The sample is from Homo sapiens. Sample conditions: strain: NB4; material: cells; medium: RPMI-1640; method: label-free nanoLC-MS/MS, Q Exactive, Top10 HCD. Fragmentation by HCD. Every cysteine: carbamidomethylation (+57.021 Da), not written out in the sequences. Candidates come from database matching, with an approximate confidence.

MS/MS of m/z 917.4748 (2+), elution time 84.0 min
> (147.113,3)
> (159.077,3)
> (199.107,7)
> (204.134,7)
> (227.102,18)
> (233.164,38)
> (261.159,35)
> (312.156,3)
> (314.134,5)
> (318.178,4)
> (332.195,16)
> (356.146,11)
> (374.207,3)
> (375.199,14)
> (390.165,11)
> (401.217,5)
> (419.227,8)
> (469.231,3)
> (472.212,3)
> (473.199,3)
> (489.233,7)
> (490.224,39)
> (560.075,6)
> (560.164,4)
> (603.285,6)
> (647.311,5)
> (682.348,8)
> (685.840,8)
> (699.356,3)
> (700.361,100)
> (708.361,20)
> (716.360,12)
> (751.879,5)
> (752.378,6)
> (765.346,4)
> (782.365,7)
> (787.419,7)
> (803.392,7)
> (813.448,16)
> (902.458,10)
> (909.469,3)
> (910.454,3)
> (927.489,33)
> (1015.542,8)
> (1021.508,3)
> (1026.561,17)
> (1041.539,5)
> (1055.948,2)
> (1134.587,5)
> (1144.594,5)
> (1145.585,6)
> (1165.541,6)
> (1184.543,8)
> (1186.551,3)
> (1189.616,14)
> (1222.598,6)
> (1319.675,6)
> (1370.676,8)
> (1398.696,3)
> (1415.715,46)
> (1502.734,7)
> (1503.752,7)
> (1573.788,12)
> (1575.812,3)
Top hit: FLASPEYVNLPIN(+0.98)GNGK - very high
Modifications: deamidation on N13
Elemental formula: C84H128N20O26
Monoisotopic mass: 1832.9309 Da
Mass error: +2.3 ppm
Bond coverage: 13 of 16
Residues whose order the peaks leave open: F1-L2, P5-E6, P11-I12
Annotation: 700.361 = y7, 1415.715 = y13, 490.224 = y5, 233.164 = a2, 261.159 = b2, 927.489 = y9, 708.361 = y13^2+, 227.102 = int. PE, 1026.561 = y10, 813.448 = y8, 332.195 = b3, 375.199 = y4, 1189.616 = y11, 716.360 = int. PEYVNL, 1573.788 = y15, 390.165 = int. PEY, 419.227 = b4, 204.134 = y2, 199.107 = int. PE-28, 1502.734 = y14, 489.233 = int. PEYV, 752.378 = y14^2+ 13C, 1134.587 = b10, 401.217 = b4-18, 314.134 = int. SPE, 751.879 = y14^2+, 318.178 = y3, 147.113 = y1, 473.199 = y5-17, 159.077 = int. AS, 1021.508 = b9, 910.454 = y9-17, 1398.696 = y13-17, 699.356 = y13-18^2+